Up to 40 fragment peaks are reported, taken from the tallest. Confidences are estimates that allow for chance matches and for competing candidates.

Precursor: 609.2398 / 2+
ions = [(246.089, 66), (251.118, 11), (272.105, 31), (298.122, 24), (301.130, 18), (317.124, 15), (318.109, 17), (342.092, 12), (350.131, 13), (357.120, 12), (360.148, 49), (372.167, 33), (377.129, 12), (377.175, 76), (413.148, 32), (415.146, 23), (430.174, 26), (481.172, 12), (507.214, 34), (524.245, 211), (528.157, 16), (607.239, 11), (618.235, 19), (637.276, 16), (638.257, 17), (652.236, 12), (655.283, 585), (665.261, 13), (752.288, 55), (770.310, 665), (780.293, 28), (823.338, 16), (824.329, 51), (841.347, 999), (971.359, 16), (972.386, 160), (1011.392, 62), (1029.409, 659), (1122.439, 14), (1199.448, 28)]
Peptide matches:
* GMGMADMFSDR, 99%
PTMs: none
Molecular formula: C48H76N14O17S3
Precursor error: -2.0 ppm
Bonds covered: 7 of 10
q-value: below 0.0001
Observed mass: 1216.465 Da
Order not fixed by the main ion series: G1-M2, S9-R11
Matched peaks: 377.175 -> y3 | 524.245 -> y4 | 655.283 -> y5 | 770.310 -> y6 | 841.347 -> y7 | 972.386 -> y8 | 1029.409 -> y9 | 246.089 -> b3 | 377.129 -> b4 | 360.148 -> y3-NH3 | 507.214 -> y4-NH3 | 637.276 -> y5-H2O | 638.257 -> y5-NH3 | 823.338 -> y7-H2O | 1011.392 -> y9-H2O | 318.109 -> internal-MAD | 350.131 -> internal-FSD | 481.172 -> internal-DMFS

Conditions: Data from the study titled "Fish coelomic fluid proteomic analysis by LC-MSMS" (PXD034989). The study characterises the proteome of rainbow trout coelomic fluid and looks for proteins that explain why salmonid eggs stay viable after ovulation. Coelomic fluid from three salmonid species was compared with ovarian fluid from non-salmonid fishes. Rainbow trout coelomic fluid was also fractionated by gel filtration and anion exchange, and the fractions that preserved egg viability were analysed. Enzyme: trypsin. Note that the instrument was timsTOF Pro.